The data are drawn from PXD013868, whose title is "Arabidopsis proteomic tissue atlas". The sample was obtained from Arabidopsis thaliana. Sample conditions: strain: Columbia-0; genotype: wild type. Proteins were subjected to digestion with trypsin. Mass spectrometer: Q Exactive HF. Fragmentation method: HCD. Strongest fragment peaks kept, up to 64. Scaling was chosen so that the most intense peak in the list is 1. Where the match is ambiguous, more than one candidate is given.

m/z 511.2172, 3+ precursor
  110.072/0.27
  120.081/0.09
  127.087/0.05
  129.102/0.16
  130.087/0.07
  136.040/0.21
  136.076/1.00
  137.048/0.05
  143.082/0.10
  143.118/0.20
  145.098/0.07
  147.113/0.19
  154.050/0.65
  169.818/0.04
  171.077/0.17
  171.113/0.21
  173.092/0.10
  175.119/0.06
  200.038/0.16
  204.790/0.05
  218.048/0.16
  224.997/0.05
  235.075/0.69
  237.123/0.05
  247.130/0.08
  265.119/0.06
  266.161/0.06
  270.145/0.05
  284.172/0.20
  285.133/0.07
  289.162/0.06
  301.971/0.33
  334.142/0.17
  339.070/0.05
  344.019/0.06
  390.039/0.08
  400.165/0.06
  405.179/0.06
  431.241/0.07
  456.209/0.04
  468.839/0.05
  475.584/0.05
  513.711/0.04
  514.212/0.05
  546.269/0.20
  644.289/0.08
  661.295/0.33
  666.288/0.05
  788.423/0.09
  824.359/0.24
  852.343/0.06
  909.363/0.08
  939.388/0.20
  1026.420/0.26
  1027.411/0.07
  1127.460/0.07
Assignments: {"immonium H": 110.072, "immonium F": 120.081, "y1-H2O": 129.102, "y1-NH3": 130.087, "immonium Y": 136.076, "int(VA-CO)": 143.118, "int(AT-CO)": 145.098, "y1": 147.113, "b2-CH4SO": 171.077, "int(VA)": 171.113, "int(AT)": 173.092, "b2": 235.075, "y2-H2O": 266.161, "b3-CH4SO": 270.145, "y2": 284.172, "int(FH)": 285.133, "b3": 334.142, "int(DFH)": 400.165, "b4": 405.179, "y3": 431.241, "y8^2+": 513.711, "y8^2+ 13C": 514.212, "y4": 546.269, "b7-CH4SO": 644.289, "y5": 661.295, "y6": 824.359, "y7": 939.388, "y8": 1026.420, "y9": 1127.460}
Top hit: SM[+15.9949]VATSDYDDFHK
Probability correct: 99%
Lower-ranked matches: none
Modifications: oxidation on M2 | Precursor mass error: +0.1 ppm | Explained intensity: 66% | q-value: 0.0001 | Precursor neutral mass: 1530.630 Da | Order taken from the database: S1-M2